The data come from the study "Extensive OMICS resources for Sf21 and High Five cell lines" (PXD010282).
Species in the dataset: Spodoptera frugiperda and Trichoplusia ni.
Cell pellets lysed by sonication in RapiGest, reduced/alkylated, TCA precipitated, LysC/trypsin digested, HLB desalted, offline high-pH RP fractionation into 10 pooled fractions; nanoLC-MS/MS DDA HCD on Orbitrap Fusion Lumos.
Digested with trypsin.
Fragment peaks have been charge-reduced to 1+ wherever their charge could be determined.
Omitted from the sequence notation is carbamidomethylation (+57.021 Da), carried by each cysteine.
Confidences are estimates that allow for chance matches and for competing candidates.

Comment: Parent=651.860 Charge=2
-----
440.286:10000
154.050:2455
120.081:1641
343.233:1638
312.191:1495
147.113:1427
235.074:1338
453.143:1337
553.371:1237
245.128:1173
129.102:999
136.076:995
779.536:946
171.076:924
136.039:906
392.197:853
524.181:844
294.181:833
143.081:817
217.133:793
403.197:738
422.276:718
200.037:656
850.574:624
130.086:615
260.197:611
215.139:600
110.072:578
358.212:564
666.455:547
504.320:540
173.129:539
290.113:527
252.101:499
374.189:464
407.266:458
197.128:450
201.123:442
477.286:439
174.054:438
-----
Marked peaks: 129.102 is y1-H2O | 130.086 is y1-NH3 | 147.113 is y1 | 171.076 is b2-CH4SO | 197.128 is internal-PV | 235.074 is b2 | 290.113 is internal-W[Dioxidation]A | 294.181 is internal-PPV | 343.233 is y3 | 403.197 is internal-W[Dioxidation]AL | 407.266 is internal-LPPV | 422.276 is y4-H2O | 440.286 is y4 | 453.143 is b3 | 524.181 is b4 | 553.371 is y5 | 666.455 is y6 | 779.536 is y7 | 850.574 is y8
Match: SM[Oxidation]W[Dioxidation]ALILPPVK (confidence 90%)
Calculated mass: 1301.7053 Da
Backbone bonds with an ion: 8 of 10
Order taken from the database: S1-M2, P9-V10